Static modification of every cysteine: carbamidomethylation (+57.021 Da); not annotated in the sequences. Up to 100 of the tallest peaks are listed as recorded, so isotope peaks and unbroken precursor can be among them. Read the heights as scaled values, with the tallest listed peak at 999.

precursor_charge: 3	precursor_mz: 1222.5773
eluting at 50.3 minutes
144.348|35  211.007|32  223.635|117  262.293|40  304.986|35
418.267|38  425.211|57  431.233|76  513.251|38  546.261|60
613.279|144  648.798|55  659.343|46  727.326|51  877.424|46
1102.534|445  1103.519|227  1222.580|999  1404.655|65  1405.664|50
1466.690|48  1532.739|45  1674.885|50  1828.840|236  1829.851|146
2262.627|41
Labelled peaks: 431.233 = y3 | 546.261 = y4 | 659.343 = y5 | 877.424 = y7 | 1102.534 = y9 | 1404.655 = y12 | 1532.739 = y13 | 1828.840 = y16 | 1466.690 = b13 | 1222.580 = precursor^3 | 425.211 = internal-PQAQ | 1405.664 = y12 M+1 | 1829.851 = y16 M+1
Proposed peptide: QEQQQQQQQAAAVAAASAPQAQSSQPQSMLDQQR (highly likely)
Modifications: none | Formula: C147H241N51O57S | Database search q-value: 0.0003 | Source protein: Bromodomain-containing protein 4 (Brd4, Q9ESU6) | Protein positions: 1330-1363 | Species: Mus musculus | Observed mass: 3664.710 Da | Residues the ladder does not order: Q1-V13, A14-A18, P19-A21, S23-Q25, P26-Q27, S28-M29, Q32-R34

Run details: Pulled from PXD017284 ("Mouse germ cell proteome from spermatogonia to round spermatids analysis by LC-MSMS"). Material from Mus musculus was analysed. Sample details: material: male germ cells; fraction: fraction 2. Protein digestion was performed with trypsin. MS/MS on Q Exactive HF, fragmentation by HCD.